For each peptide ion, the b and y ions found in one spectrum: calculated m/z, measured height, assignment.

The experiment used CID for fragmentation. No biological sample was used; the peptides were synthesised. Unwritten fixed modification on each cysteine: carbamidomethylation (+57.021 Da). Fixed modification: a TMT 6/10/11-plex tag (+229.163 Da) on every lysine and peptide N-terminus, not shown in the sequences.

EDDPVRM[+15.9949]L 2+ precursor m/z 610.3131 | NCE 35
359.213 ... 20 = b1+
471.248 ... 80 = b6++
474.240 ... 150 = b2+
544.766 ... 60 = b7++
589.267 ... 1000 = b3+
631.360 ... 630 = y5+
746.387 ... 80 = y6+
785.388 ... 20 = b5+

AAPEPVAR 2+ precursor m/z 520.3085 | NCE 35
175.119 ... 796 = y1+
246.156 ... 204 = y2+
286.164 ... 56 = y5++
301.207 ... 259 = b1+
334.690 ... 111 = y6++
345.224 ... 259 = y3+
370.208 ... 56 = y7++
372.244 ... 296 = b2+
442.277 ... 1000 = y4+
469.297 ... 148 = b3+
571.320 ... 204 = y5+
598.340 ... 963 = b4+
668.373 ... 370 = y6+
695.393 ... 241 = b5+
739.410 ... 222 = y7+
794.461 ... 481 = b6+
865.498 ... 685 = b7+

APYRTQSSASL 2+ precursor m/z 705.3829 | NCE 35
219.134 ... 31 = y2+
301.207 ... 240 = b1+
409.740 ... 31 = b5++
473.769 ... 31 = b6++
517.285 ... 31 = b7++
555.283 ... 31 = y10++
561.323 ... 94 = b3+
596.320 ... 250 = b9++
639.836 ... 396 = b10++
693.341 ... 10 = y7+
717.424 ... 21 = b4+
818.472 ... 10 = b5+
849.442 ... 31 = y8+
946.531 ... 31 = b6+
1012.506 ... 10 = y9+
1033.563 ... 10 = b7+
1109.559 ... 1000 = y10+
1120.595 ... 21 = b8+
1191.632 ... 52 = b9+
1278.664 ... 10 = b10+

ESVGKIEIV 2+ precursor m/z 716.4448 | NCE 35
359.213 ... 60 = b1+
360.213 ... 10 = y3+
446.245 ... 50 = b2+
480.300 ... 150 = b5++
536.842 ... 180 = b6++
545.313 ... 50 = b3+
601.363 ... 1000 = b7++
602.335 ... 170 = b4+
657.905 ... 570 = b8++
830.555 ... 10 = y5+
887.576 ... 90 = y6+
986.645 ... 30 = y7+
1073.677 ... 90 = y8+

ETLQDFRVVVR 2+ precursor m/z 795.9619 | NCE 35
274.187 ... 20 = y2+
359.213 ... 110 = b1+
373.256 ... 20 = y3+
388.250 ... 50 = y6++
445.764 ... 10 = y7++
460.260 ... 80 = b2+
472.324 ... 60 = y4+
509.793 ... 10 = y8++
560.303 ... 30 = b7++
566.335 ... 40 = y9++
573.345 ... 90 = b3+
609.838 ... 20 = b8++
616.859 ... 380 = y10++
628.425 ... 20 = y5+
659.372 ... 80 = b9++
701.403 ... 110 = b4+
708.906 ... 190 = b10++
775.494 ... 810 = y6+
816.430 ... 1000 = b5+
890.521 ... 30 = y7+
963.498 ... 20 = b6+
1018.579 ... 30 = y8+
1119.600 ... 30 = b7+
1131.663 ... 70 = y9+
1232.711 ... 50 = y10+
1317.736 ... 30 = b9+
1416.805 ... 210 = b10+

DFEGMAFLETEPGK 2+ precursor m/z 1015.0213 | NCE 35
345.197 ... 100 = b1+
376.276 ... 140 = y1+
433.297 ... 40 = y2+
492.266 ... 80 = b2+
530.350 ... 1000 = y3+
621.308 ... 260 = b3+
659.393 ... 100 = y4+
678.330 ... 210 = b4+
760.440 ... 300 = y5+
809.370 ... 380 = b5+
880.407 ... 500 = b6+
889.483 ... 260 = y6+
1002.567 ... 110 = y7+
1027.476 ... 360 = b7+
1140.560 ... 310 = b8+
1149.635 ... 270 = y8+
1220.672 ... 210 = y9+
1269.602 ... 360 = b9+
1351.713 ... 50 = y10+
1370.650 ... 110 = b10+
1408.734 ... 210 = y11+
1499.693 ... 420 = b11+
1537.777 ... 40 = y12+
1653.767 ... 20 = b13+
1684.845 ... 60 = y13+

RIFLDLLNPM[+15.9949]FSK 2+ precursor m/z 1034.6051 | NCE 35
376.276 ... 59 = y1+
463.308 ... 59 = y2+
759.508 ... 59 = b4+
854.464 ... 177 = y5+
874.535 ... 1000 = b5+
968.507 ... 177 = y6+
987.619 ... 294 = b6+
1100.703 ... 59 = b7+
1194.675 ... 588 = y8+
1214.746 ... 294 = b8+
1692.934 ... 59 = b12+